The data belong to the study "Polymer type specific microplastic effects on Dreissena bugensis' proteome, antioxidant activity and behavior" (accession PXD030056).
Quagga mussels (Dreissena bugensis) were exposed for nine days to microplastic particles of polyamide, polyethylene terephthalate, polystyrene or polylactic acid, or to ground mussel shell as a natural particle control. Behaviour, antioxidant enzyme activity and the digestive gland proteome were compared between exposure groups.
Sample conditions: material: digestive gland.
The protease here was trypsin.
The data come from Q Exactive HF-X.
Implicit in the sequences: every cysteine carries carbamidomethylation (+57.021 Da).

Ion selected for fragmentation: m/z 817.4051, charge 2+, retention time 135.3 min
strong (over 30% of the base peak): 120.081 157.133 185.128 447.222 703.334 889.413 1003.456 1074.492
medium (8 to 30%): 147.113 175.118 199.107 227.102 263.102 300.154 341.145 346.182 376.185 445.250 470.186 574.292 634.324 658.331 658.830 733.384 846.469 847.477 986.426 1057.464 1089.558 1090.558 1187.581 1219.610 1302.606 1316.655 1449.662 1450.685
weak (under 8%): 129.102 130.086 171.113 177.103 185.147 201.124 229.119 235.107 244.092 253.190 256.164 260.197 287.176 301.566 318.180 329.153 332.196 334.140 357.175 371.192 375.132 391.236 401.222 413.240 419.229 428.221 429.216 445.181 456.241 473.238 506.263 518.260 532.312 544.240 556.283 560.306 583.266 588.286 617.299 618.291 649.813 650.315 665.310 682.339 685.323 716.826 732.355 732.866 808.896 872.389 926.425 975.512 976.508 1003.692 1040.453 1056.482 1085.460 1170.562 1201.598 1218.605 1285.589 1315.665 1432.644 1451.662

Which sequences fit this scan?
AIFDIANWEEVGNR
Probability correct: 99%

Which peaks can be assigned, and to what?
120.081	immonium F
157.133	a2
175.118	y1
185.128	b2
201.124	DI-CO internal
229.119	DI internal
235.107	FD-CO internal
263.102	FD internal
300.154	DIA internal
329.153	y3-NH3
332.196	b3
346.182	y3
376.185	IFD internal
419.229	a4
428.221	y4-NH3
429.216	b4-H2O
445.250	y4
447.222	b4
532.312	a5
544.240	WEEV internal
556.283	y5-H2O
560.306	b5
574.292	y5
685.323	y6-H2O
703.334	y6
716.826	y12-NH3(2+)
872.389	y7-NH3
889.413	y7
986.426	y8-NH3
1003.456	y8
1056.482	y9-H2O
1057.464	y9-NH3
1074.492	y9
1187.581	y10
1302.606	y11
1432.644	y12-NH3
1449.662	y12

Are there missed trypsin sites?
Missed cleavages: none.